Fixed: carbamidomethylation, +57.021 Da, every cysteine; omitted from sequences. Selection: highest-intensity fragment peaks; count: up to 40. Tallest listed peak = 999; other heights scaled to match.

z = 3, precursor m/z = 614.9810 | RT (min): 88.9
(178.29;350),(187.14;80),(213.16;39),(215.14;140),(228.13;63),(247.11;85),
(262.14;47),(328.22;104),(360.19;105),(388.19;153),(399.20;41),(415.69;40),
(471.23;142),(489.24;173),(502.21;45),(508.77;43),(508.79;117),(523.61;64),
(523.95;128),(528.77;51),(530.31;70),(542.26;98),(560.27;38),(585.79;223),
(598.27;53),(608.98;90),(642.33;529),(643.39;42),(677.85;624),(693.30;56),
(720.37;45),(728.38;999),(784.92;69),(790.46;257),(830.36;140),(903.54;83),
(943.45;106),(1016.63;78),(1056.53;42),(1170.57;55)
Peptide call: (-17.03)-QYITALNIIHYMHDK - very strong
Modifications: cyclisation to pyroglutamate on the N-terminus | Elemental formula: C85H127N21O23S | Calculated monoisotopic mass: 1841.9134 Da | Bonds covered: 11 of 14 | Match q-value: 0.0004 | Protein match: Formate acetyltransferase 1 (pflB, P09373) | Location: 490-504 | Measured neutral mass: 1841.921 Da | Residues whose order the peaks leave open: Q1-Y2, Y11-M12, D14-K15
What each peak is:
  728.38 y12++
  677.85 y11++
  642.33 y10++
  585.79 y9++
  489.24 b4
  388.19 b3
  471.23 b4-H2O
  215.14 internal IT
  830.36 y6
  943.45 y7
  360.19 a3
  542.26 b5-H2O
  608.98 parent-H2O+++
  247.11 a2
  187.14 internal IT-CO
  784.92 y13++
  523.61 y13+++
  228.13 internal LN
  693.30 y5
  1170.57 y9
  528.77 y8++
  262.14 y2
  1056.53 y8
  399.20 y3
  415.69 y6++
  560.27 b5

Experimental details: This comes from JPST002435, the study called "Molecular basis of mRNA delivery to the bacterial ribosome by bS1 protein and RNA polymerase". The analysed material came from Escherichia coli. Sample conditions: fraction: peptide SEC fraction 11. Digested with trypsin. These are HCD spectra acquired on Orbitrap Fusion Lumos.